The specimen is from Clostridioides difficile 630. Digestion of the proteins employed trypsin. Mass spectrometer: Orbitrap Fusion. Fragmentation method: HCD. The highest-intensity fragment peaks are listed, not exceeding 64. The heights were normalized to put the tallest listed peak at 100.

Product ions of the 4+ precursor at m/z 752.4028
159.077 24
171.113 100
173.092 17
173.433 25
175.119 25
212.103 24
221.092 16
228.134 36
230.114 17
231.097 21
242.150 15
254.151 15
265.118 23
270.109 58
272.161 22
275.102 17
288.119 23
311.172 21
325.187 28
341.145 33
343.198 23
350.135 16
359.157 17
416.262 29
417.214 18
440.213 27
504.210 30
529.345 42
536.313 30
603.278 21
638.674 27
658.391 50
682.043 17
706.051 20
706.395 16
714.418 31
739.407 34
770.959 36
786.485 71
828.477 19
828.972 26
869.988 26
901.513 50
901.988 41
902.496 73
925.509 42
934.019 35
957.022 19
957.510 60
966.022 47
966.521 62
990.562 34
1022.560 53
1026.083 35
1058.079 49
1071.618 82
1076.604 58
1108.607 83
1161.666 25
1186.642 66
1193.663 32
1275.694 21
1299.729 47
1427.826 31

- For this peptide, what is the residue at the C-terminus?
  R = arginine.

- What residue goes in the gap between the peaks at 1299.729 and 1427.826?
  Gap 128.097: lysine (K), residue mass 128.095.

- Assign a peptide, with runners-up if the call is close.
  VAGTEYGITAIQM[+15.9949]DIKIDGIDKEILQR (confident)

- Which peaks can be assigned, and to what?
  159.077 int. GT, 171.113 b2, 173.092 int. TA, 175.119 y1, 212.103 int. AGT-H2O, 221.092 int. YG, 228.134 b3, 230.114 int. AGT, 231.097 int. TE, 242.150 int. IQ, 254.151 int. GIT-H2O, 270.109 int. GTE-H2O, 272.161 int. GIT, 288.119 int. GTE, 311.172 b4-H2O, 343.198 int. GITA, 350.135 int. EYG, 359.157 int. AGTE, 416.262 y3, 440.213 b5-H2O, 504.210 int. IQM[+15.9949]D, 529.345 y4, 536.313 y9 2+, 603.278 b6-H2O, 658.391 y5, 682.043 y17 3+, 714.418 y12 2+, 739.407 y19 3+, 770.959 y13 2+, 786.485 y6, 828.477 y14 2+, 828.972 y14 2+ iso1, 869.988 y15-CH4SO 2+, 901.513 y7, 901.988 y15 2+, 902.496 y15 2+ iso1, 934.019 y16-CH4SO 2+, 957.022 y16-H2O 2+, 957.510 y16-NH3 2+, 966.022 y16 2+, 966.521 y16 2+ iso1, 990.562 y17-CH4SO 2+, 1022.560 y17 2+, 1026.083 y18-CH4SO 2+, 1058.079 y18 2+, 1071.618 y9, 1076.604 y19-CH4SO 2+, 1108.607 y19 2+, 1186.642 y10, 1193.663 y21 2+, 1299.729 y11, 1427.826 y12

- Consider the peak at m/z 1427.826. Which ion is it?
  The ion y12 gives the peak at m/z 1427.826; it corresponds to the last 12 residues (KIDGIDKEILQR), charge 1+.